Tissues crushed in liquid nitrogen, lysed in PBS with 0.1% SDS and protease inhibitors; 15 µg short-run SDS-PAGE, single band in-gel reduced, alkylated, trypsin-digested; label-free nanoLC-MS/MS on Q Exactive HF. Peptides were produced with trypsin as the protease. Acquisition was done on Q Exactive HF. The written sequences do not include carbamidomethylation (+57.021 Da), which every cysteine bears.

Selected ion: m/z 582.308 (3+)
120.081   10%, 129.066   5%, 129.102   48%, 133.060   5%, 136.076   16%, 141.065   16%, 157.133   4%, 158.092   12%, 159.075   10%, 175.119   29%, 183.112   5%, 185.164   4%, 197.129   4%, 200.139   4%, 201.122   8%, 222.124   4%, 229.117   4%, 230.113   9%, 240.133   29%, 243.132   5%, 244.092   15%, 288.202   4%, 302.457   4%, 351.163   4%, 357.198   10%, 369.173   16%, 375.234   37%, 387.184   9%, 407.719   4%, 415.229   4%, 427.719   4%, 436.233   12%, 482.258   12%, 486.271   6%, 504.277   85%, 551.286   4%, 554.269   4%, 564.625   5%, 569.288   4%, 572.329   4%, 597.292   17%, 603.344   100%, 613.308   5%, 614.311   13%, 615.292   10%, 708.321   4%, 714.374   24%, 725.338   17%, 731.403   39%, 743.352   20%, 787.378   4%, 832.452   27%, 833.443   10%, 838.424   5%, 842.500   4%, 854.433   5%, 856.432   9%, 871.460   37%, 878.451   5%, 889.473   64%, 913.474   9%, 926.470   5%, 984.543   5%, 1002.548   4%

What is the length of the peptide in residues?
Length: 15 residues.

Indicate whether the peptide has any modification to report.
No modification to report.

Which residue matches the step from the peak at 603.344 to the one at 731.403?
Peak-to-peak difference 128.059; matches glutamine (Q), residue mass 128.059.

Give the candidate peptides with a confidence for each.
EKELDQLGTQVESLR
Match confidence: firm

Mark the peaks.
603.34  y5
504.28  y4
889.47  y8
731.40  y6
375.23  y3
871.46  y8-H2O
240.13  b2-H2O
175.12  y1
832.45  y7
714.37  y6-NH3
743.35  b6
725.34  b6-H2O
597.29  b5-H2O
369.17  b3-H2O
141.07  int(GT-H2O)
244.09  int(DQ)
614.31  y11-H2O^2
436.23  y8-H2O^2
482.26  b4-H2O
158.09  y1-NH3
159.08  int(GT)
357.20  y6-H2O^2
615.29  b5
387.18  b3
230.11  int(TQ)
913.47  b8
856.43  b7
201.12  int(SL)
486.27  y4-H2O
984.54  y9-H2O
183.11  int(SL-H2O)
243.13  int(EL)
838.42  b7-H2O
1002.55  y9
288.20  y2
229.12  int(LD)
407.72  y7-H2O^2

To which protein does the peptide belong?
Kinectin (A0A7M7LV56), residues 818 to 832; it is shared, with other genes numbering 12.

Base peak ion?
The ion observed at m/z 603.344 is y5. It represents the last 5 residues (VESLR), charge 1+.

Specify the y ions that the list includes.
y1, y2, y3, y4, y5, y6, y7, y8 and y9.

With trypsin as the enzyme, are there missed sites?
The sequence shows 1: after K2.